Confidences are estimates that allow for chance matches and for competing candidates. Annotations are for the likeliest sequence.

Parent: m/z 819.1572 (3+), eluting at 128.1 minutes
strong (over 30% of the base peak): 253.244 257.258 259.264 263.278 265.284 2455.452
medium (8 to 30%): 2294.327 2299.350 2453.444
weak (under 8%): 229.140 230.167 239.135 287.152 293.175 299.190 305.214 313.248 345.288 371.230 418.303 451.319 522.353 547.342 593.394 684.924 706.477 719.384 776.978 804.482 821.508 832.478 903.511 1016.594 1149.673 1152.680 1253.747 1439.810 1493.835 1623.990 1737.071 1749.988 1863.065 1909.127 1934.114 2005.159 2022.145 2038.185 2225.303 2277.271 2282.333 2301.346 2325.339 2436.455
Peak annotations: y1 +K[TMTpro] (451.319), y2 +A (522.353), y3 +A (593.394), y4 +L (706.477), y5 +D (821.508), y7^2+ +DK[TMTpro] (684.924), y9^2+ +LA (776.978), y10 +A (1623.990), y11 +L (1737.071), y13 +GD (1909.127), y14 +E (2038.185), b1 +[TMTpro]-L (418.303), b2 +E (547.342), b4 +GD (719.384), b5 +L (832.478), b6 +A (903.511), b7 +L (1016.594), b11 (1749.988), b12 +L (1863.065), b13 +A (1934.114), b14 +A (2005.159), y5-NH3 (804.482), prec (2455.452), tag ion (305.214)
Peptide call: [TMTpro]-LEGDLALADK[TMTpro]DLAAK[TMTpro] (confidence 90%)
PTMs: a TMTpro tag on the N-terminus, a TMTpro tag on K10 and a TMTpro tag on K15
Elemental formula: C91[13C]21H190N20[15N]6O33
Monoisotopic mass: 2454.4515 Da
Intensity explained: 28%
Bond coverage: 12 of 14
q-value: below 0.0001

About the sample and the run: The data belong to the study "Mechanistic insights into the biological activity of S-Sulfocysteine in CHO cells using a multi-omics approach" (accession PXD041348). The sample is from Cricetulus griseus. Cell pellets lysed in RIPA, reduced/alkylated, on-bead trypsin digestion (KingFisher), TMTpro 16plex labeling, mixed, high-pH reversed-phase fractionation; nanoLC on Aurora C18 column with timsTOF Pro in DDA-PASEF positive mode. The sample: run type: fraction series; strain: CHO-K1 GS; material: cells; extract: tryptic peptides, high pH reversed-phase fraction; fraction: fraction 3. enzyme=trypsin. The experiment used timsTOF Pro as its mass spectrometer.